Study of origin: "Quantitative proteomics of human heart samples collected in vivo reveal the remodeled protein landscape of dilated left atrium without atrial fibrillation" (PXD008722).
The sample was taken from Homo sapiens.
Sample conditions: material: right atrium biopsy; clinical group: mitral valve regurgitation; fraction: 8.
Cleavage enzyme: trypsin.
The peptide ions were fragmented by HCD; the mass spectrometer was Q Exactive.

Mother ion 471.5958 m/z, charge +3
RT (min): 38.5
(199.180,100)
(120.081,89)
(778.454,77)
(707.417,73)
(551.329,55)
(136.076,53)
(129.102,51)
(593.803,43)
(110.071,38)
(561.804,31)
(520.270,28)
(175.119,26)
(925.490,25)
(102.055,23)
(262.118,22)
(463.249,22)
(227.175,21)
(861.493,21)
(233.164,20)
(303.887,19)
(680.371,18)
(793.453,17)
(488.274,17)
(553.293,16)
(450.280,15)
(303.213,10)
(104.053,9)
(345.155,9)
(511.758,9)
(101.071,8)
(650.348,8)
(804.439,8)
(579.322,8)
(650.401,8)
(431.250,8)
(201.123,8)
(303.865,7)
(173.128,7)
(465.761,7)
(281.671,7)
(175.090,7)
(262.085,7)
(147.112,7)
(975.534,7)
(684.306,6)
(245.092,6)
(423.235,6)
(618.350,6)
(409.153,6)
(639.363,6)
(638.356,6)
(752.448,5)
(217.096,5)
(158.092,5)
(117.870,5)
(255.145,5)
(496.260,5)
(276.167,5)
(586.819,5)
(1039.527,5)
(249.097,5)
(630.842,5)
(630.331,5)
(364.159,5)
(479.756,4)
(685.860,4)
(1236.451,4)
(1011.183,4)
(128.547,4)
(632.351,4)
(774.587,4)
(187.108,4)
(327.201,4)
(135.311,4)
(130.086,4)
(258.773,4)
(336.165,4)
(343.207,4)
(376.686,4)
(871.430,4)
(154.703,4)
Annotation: 104.053 = imm(M), 120.081 = imm(F), 129.102 = y1-H2O, 130.086 = y1-NH3, 147.112 = y1, 173.128 = int. VT-CO, 199.180 = a2, 201.123 = int. VT, 227.175 = b2, 262.085 = int. NM[+15.9949], 262.118 = int. FN, 276.167 = y4^2+, 303.213 = y2, 409.153 = int. FNM[+15.9949], 431.250 = y8-CH4SO^2+, 450.280 = y3, 463.249 = y8^2+, 488.274 = y9-CH4SO^2+, 511.758 = y9-NH3^2+, 520.270 = y9^2+, 551.329 = y4, 561.804 = y10-CH4SO^2+, 593.803 = y10^2+, 618.350 = y11-CH4SO^2+, 650.348 = y11^2+, 650.401 = y5, 707.417 = y6, 778.454 = y7, 861.493 = y8-CH4SO, 925.490 = y8, 975.534 = y9-CH4SO, 1039.527 = y9
Suggested sequence: LLFNM[+15.9949]AGVTFRK (prob. 99%)
Modified residues: oxidation on M5
Calculated mass: 1411.7646 Da
Matched intensity: 64%
Cleavages seen: 11 of 11
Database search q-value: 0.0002
Protein: Deoxycytidylate deaminase (DCTD, P32321)
Location: 143-154
Precursor neutral mass: 1411.766 Da